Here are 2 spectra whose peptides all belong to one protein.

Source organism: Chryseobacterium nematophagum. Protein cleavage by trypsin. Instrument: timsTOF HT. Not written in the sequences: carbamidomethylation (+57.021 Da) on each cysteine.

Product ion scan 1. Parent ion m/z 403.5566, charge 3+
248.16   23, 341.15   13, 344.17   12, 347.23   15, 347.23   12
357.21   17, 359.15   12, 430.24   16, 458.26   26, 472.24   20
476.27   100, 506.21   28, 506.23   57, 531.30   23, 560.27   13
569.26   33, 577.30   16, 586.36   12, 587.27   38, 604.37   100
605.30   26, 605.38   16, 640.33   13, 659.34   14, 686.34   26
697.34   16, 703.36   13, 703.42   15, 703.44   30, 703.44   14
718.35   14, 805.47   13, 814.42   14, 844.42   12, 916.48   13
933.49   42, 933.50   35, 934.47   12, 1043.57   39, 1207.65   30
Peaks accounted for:
m/z 248.16: y2
m/z 347.23: y3
m/z 476.27: y4
m/z 604.37: y5
m/z 703.44: y6
m/z 933.49: y8
m/z 531.30: y9 2+
m/z 506.23: b4
m/z 605.30: b5
m/z 458.26: y4-H2O
m/z 586.36: y5-H2O
m/z 1043.57: y9-H2O
m/z 587.27: b5-H2O
m/z 844.42: b7-H2O
m/z 472.24: b8-H2O 2+
m/z 577.30: a5
Leading candidate: FKDDVKEVTK
Match confidence: almost certain, 99%

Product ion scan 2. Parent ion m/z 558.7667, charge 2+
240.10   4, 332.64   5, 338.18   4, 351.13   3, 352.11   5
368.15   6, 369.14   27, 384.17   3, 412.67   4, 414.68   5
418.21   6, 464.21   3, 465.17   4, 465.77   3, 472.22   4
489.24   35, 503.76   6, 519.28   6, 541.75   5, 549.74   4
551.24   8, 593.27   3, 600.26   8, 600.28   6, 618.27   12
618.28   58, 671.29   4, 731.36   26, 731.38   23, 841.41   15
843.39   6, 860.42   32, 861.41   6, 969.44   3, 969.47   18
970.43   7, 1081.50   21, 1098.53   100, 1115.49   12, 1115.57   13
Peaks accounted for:
m/z 418.21: y3
m/z 489.24: y4
m/z 618.28: y5
m/z 731.36: y6
m/z 860.42: y7
m/z 472.22: y4-NH3
m/z 600.28: y5-H2O
m/z 843.39: y7-NH3
m/z 240.10: b2-NH3
m/z 368.15: b3-H2O
m/z 369.14: b3-NH3
Leading candidate: QQELEAQDR
Match confidence: almost certain, 99%

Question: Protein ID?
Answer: Translation initiation factor IF-2 (infB, A0A3M7TCL1).

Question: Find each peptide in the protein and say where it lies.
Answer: QQELEAQDR (397-405), FKDDVKEVTK (946-955).

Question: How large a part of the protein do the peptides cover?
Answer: They cover 2% of the protein, 19 of its 988 residues.